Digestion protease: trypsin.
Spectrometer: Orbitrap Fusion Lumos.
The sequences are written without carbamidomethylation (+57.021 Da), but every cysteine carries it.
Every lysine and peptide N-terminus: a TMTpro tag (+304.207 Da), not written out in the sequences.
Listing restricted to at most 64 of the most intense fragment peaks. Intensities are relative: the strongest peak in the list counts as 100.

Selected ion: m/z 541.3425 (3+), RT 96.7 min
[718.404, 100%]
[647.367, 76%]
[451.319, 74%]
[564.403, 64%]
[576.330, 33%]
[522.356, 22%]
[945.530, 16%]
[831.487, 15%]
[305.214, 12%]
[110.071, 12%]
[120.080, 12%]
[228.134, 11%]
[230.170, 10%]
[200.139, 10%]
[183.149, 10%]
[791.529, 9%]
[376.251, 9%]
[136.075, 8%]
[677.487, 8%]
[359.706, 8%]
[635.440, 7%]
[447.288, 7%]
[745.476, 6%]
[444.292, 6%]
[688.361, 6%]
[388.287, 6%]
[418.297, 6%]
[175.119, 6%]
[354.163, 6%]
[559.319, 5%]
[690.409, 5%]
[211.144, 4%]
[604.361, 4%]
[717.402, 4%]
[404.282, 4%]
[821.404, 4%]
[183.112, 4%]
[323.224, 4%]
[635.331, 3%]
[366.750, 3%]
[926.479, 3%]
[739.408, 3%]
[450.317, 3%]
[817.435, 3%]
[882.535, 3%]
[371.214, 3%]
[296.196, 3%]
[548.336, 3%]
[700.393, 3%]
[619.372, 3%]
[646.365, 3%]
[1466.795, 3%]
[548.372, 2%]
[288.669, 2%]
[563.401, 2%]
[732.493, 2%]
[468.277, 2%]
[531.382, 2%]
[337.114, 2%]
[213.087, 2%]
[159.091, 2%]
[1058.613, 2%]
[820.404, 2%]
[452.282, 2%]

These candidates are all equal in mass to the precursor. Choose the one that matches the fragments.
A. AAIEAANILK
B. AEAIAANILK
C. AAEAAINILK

Result: C, AAEAAINILK. Match counts for b and y ions: 9 for A, 9 for B and 12 for C.

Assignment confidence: firm, 99%
What each peak is:
451.32 y1
564.40 y2
677.49 y3
791.53 y4
376.25 b1
447.29 b2
576.33 b3
647.37 b4
718.40 b5
831.49 b6
945.53 b7
1058.61 b8
444.29 y5-NH3^2
700.39 b5-H2O
548.34 a3
619.37 a4
690.41 a5
200.14 internal IN-CO
228.13 internal IN
305.21 tag ion